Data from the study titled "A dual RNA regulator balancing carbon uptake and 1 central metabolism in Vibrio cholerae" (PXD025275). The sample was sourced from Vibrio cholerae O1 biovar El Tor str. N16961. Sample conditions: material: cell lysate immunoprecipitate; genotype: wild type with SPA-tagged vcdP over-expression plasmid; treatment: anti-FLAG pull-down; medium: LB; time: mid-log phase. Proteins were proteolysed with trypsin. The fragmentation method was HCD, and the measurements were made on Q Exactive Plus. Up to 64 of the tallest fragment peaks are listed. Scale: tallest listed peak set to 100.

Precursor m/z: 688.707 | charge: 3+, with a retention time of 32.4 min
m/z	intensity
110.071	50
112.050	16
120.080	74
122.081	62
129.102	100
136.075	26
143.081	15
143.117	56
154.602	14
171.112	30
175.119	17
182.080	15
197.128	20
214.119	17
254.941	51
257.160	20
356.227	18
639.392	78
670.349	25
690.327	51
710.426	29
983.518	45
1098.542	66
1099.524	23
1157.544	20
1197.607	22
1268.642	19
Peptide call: VAGGVEIVAAVDGDTAPAPAKR, highly likely
Elemental formula: C89H150N26O30
Theoretical neutral mass: 2063.1011 Da
Intensity explained: 41%
Protein match: Flagellar biosynthesis protein FlhF (VC_2068, Q9KQD2)
Location: 34-55
Species: Vibrio cholerae
Observed mass: 2063.099 Da
Explained peaks:
mz,ion
143.117,a2+
171.112,b2+
175.119,y1+
214.119,internal GGV
639.392,y6+
670.349,y14++
710.426,y7+
983.518,y10+
1098.542,y11+
1197.607,y12+
1268.642,y13+